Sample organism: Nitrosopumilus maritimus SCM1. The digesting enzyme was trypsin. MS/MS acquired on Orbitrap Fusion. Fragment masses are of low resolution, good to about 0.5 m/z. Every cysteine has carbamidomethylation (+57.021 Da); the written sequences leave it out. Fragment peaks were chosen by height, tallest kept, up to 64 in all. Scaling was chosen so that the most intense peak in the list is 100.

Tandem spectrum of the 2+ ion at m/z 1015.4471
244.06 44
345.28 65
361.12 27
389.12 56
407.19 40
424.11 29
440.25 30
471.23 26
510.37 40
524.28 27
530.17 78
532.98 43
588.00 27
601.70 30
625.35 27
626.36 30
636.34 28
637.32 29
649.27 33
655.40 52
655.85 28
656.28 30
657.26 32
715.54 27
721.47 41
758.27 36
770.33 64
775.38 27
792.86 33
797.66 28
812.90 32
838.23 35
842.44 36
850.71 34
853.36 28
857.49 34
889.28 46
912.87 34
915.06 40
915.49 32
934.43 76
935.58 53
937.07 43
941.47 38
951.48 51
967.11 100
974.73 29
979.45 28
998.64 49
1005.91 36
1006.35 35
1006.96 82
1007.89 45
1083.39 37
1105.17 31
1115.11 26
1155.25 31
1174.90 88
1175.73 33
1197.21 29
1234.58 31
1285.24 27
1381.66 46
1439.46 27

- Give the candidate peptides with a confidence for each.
  * ENYNKFEDTDGCPDVVK - secure

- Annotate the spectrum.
  244.06 -> b2, 345.28 -> y3, 407.19 -> b3, 649.27 -> b5, 889.28 -> y8, 1006.35 -> prec-18^2, 1234.58 -> y11, 1381.66 -> y12